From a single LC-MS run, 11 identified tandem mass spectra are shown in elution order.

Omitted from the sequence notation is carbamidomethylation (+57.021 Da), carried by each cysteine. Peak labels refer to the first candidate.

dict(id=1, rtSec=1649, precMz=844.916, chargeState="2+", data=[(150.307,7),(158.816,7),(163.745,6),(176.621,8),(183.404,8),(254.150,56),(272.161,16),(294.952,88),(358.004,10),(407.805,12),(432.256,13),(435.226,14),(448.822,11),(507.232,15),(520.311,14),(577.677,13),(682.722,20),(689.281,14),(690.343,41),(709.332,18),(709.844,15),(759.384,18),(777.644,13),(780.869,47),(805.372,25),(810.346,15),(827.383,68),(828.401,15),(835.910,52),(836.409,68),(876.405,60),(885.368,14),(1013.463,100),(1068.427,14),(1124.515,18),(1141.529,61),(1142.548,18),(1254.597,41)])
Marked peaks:
  432.256 y3
  690.343 y5
  805.372 y6
  876.405 y7
  1013.463 y8
  507.232 y8²⁺
  1141.529 y9
  1254.597 y10
  709.332 y11²⁺
  272.161 b3
  435.226 b4
  1124.515 y9-NH3
  254.150 b3-H2O
  835.910 precursor-H2O²⁺
  836.409 precursor-NH3²⁺
Interpretation: GTIYLQHADEEREK
Est. probability: 0.99
Other possibilities: none
Elemental formula: C72H113N21O26

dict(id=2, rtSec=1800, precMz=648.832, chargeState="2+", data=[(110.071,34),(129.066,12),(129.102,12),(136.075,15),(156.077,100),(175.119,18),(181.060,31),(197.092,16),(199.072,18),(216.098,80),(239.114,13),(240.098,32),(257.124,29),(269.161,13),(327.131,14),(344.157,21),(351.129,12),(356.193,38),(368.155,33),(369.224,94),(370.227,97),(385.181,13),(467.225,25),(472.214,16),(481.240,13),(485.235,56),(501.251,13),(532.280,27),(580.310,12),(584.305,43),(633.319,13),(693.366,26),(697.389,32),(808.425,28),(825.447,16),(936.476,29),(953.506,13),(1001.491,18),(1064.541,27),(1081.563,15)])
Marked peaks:
  156.077 y1
  269.161 y2
  356.193 y3
  485.235 y4
  584.305 y5
  697.389 y6
  825.447 y7
  953.506 y8
  1081.563 y9
  216.098 b2
  344.157 b3
  472.214 b4
  467.225 y4-H2O
  808.425 y7-NH3
  936.476 y8-NH3
  1064.541 y9-NH3
  532.280 y9-H2O²⁺
  199.072 b2-NH3
  327.131 b3-NH3
  257.124 int QQ
  385.181 int QQQ
  110.071 imm. H
Interpretation: SQQQQLVESLH
Est. probability: 0.99
Other possibilities: none
Elemental formula: C54H89N17O20

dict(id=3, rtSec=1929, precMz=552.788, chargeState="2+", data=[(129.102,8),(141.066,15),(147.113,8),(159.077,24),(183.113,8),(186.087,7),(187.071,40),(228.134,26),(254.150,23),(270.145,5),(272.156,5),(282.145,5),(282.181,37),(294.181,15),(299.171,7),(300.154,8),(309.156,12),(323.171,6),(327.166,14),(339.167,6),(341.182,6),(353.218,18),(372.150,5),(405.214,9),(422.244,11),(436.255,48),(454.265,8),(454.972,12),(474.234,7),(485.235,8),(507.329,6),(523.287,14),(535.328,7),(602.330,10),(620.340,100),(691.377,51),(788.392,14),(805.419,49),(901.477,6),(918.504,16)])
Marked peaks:
  147.113 y1
  294.181 y2
  422.244 y3
  523.287 y4
  620.340 y5
  691.377 y6
  805.419 y7
  918.504 y8
  187.071 b2
  300.154 b3
  485.235 b5
  129.102 y1-H2O
  405.214 y3-NH3
  602.330 y5-H2O
  788.392 y7-NH3
  901.477 y8-NH3
  282.145 b3-H2O
  159.077 a2
  186.087 int NA
  228.134 int LN
  270.145 int APT
  299.171 int LNA
  309.156 int PTQ-H2O
  327.166 int PTQ
  474.234 int PTQF
Interpretation: GELNAPTQFK
Est. probability: 0.99
Other possibilities: none
Elemental formula: C49H77N13O16

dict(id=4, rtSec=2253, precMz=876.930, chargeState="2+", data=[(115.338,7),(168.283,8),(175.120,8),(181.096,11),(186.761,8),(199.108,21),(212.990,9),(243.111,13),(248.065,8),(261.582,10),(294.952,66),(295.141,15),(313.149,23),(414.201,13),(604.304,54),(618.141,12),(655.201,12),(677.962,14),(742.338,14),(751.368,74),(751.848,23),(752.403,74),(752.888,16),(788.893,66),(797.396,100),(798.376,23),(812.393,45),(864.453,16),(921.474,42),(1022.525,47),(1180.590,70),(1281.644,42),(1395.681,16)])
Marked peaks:
  604.304 y6
  751.368 y7
  864.453 y8
  921.474 y9
  1022.525 y10
  1180.590 y12
  1281.644 y13
  1395.681 y14
  797.396 y16²⁺
  181.096 int PT-H2O
  199.108 int PT
  295.141 int PTN-H2O
  313.149 int PTN
Interpretation: SAPTNTGTTGLFGGTQNK as its M+1 isotope
Est. probability: 0.90
Other possibilities: none
Elemental formula: C73H118N22O28

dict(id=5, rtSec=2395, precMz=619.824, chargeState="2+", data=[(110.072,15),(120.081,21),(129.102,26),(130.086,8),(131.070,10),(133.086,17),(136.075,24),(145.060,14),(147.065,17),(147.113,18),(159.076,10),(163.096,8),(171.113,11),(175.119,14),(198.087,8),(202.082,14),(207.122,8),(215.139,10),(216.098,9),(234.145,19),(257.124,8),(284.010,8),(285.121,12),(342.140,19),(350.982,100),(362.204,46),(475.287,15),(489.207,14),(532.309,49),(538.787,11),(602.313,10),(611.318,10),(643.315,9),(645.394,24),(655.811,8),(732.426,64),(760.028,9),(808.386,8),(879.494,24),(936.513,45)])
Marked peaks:
  147.113 y1
  234.145 y2
  362.204 y4
  475.287 y5
  532.309 y6
  645.394 y7
  732.426 y8
  879.494 y9
  936.513 y10
  145.060 b2
  202.082 b3
  129.102 y1-H2O
  130.086 y1-NH3
  538.787 y12-H2O²⁺
  285.121 b4-H2O
  342.140 b5-H2O
  489.207 b6-H2O
  159.076 int GT
  171.113 int LG
  198.087 int GGT-H2O
  216.098 int GGT
  120.081 imm. F
Interpretation: SGGTGFSLGIGASK
Est. probability: 0.99
Other possibilities: none
Elemental formula: C53H87N15O19

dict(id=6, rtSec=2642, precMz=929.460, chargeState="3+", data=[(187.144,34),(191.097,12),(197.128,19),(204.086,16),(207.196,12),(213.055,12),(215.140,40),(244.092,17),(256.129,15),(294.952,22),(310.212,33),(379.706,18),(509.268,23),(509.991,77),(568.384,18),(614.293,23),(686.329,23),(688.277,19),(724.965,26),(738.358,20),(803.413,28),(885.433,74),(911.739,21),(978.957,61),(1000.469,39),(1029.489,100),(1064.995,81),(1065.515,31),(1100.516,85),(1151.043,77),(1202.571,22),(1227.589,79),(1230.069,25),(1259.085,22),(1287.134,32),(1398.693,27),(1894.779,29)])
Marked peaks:
  738.358 y7
  885.433 y8
  1000.469 y9
  1227.589 y12
  614.293 y12²⁺
  978.957 y20²⁺
  1029.489 y21²⁺
  1064.995 y22²⁺
  1100.516 y23²⁺
  1151.043 y24²⁺
  1230.069 y26²⁺
  215.140 b2
  197.128 b2-H2O
  310.212 b3-H2O
  187.144 a2
  244.092 int NE
Interpretation: LTLGTTAATSTAGNEGLGGIDFSSSSDKK
Est. probability: 0.90
Other possibilities: none
Elemental formula: C116H192N32O47

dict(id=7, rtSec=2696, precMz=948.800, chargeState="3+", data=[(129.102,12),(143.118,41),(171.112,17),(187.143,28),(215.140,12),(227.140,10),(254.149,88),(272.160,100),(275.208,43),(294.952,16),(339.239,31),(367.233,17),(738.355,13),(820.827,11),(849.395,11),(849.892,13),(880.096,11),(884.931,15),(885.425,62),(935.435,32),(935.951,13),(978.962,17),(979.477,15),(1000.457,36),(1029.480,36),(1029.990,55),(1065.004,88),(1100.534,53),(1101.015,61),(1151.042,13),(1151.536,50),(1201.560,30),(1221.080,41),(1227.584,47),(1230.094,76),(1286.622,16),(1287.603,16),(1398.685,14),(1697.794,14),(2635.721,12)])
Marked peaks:
  275.208 y2
  738.355 y7
  885.425 y8
  1000.457 y9
  1227.584 y12
  1697.794 y17
  849.395 y17²⁺
  884.931 y18²⁺
  935.435 y19²⁺
  978.962 y20²⁺
  1029.480 y21²⁺
  1065.004 y22²⁺
  1100.534 y23²⁺
  1151.042 y24²⁺
  1201.560 y25²⁺
  1230.094 y26²⁺
  1286.622 y27²⁺
  171.112 b2
  272.160 b3
  129.102 y1-H2O
  1221.080 y26-H2O²⁺
  254.149 b3-H2O
  367.233 b4-H2O
  143.118 a2
  187.143 int LT-CO
  215.140 int LT
  849.892 y17²⁺ iso1
  1029.990 y21²⁺ iso1
  1151.536 y24²⁺ iso1
Interpretation: GLTLGTTAATSTAGNEGLGGIDFSSSSDKK as its M+1 isotope
Est. probability: 0.90
Other possibilities: none
Elemental formula: C118H195N33O48

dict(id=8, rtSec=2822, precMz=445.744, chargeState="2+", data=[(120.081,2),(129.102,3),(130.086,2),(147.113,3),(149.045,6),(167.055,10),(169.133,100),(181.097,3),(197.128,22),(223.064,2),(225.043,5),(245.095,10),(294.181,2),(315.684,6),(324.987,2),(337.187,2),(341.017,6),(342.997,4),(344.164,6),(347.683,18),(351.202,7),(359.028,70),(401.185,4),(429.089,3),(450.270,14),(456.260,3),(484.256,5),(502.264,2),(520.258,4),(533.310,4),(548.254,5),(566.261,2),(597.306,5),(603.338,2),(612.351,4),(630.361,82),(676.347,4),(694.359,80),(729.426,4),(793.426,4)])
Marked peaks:
  147.113 y1
  351.202 y3
  450.270 y4
  694.359 y6
  347.683 y6²⁺
  793.426 y7
  197.128 b2
  294.181 b3
  597.306 b6
  129.102 y1-H2O
  130.086 y1-NH3
  533.310 y5-CH4SO
  630.361 y6-CH4SO
  315.684 y6-CH4SO²⁺
  729.426 y7-CH4SO
  169.133 a2
  245.095 int PM[Oxidation]
  344.164 int VPM[Oxidation]
  401.185 int PM[Oxidation]VG
  548.254 int PM[Oxidation]VGF
  120.081 imm. F
Interpretation: PVPM[Oxidation]VGFK
Est. probability: 0.99
Other possibilities: none
Elemental formula: C42H67N9O10S

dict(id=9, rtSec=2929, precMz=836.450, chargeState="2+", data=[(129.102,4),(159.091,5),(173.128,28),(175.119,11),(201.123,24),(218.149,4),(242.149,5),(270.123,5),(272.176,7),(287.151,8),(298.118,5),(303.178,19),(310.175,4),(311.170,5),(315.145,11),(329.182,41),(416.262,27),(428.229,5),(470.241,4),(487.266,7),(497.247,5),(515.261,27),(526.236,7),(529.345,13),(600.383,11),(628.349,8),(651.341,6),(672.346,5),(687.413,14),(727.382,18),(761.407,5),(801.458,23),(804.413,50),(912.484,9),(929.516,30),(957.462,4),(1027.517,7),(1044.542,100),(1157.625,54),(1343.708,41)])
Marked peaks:
  175.119 y1
  303.178 y2
  416.262 y3
  529.345 y4
  600.383 y5
  687.413 y6
  801.458 y7
  929.516 y8
  1044.542 y9
  1157.625 y10
  1343.708 y11
  201.123 b2
  329.182 b3
  515.261 b4
  628.349 b5
  912.484 y8-NH3
  1027.517 y9-NH3
  727.382 y12-H2O²⁺
  311.170 b3-H2O
  497.247 b4-H2O
  173.128 a2
  487.266 a4
  242.149 int LQ
  287.151 int QW-CO
  315.145 int QW
  428.229 int LQW
  159.091 imm. W
Interpretation: SLQWIDQNSALLQR
Est. probability: 0.90
Other possibilities: none
Elemental formula: C73H118N22O23

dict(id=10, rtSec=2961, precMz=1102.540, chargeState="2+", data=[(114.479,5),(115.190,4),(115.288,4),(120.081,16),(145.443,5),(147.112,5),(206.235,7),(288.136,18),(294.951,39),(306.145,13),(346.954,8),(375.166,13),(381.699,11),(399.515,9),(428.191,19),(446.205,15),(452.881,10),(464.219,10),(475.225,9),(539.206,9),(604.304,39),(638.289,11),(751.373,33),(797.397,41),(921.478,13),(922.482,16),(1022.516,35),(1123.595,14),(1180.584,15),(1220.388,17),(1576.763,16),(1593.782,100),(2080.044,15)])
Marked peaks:
  147.112 y1
  604.304 y6
  751.373 y7
  921.478 y9
  1022.516 y10
  1180.584 y12
  1593.782 y16
  797.397 y16²⁺
  306.145 b3
  1576.763 y16-NH3
  288.136 b3-H2O
  120.081 imm. F
  922.482 y9 iso1
Interpretation: AFSFSAPTNTGTTGLFGGTQNK
Est. probability: 0.90
Other possibilities: none
Elemental formula: C97H146N26O33

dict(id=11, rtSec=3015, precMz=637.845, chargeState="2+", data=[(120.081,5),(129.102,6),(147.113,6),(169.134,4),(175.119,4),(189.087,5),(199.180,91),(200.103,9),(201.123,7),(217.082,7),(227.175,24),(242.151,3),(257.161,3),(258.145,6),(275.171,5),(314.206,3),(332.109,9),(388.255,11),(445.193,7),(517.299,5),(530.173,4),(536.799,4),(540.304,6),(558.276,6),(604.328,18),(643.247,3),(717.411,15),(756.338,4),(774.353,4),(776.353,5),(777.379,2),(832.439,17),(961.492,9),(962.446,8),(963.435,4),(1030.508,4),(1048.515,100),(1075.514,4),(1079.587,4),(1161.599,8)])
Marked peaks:
  147.113 y1
  275.171 y2
  388.255 y3
  517.299 y4
  604.328 y5
  717.411 y6
  832.439 y7
  961.492 y8
  1048.515 y9
  1161.599 y10
  227.175 b2
  314.206 b3
  558.276 b5
  129.102 y1-H2O
  257.161 y2-H2O
  258.145 y2-NH3
  1030.508 y9-H2O
  199.180 a2
  189.087 int SE-CO
  201.123 int IS
  217.082 int SE
  242.151 int LQ
  332.109 int SED
  445.193 int ISED
Interpretation: IISEDISELQK
Est. probability: 0.99
Other possibilities: none
Elemental formula: C55H95N13O21

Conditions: Sample species: Homo sapiens. Precursor fragmentation: HCD.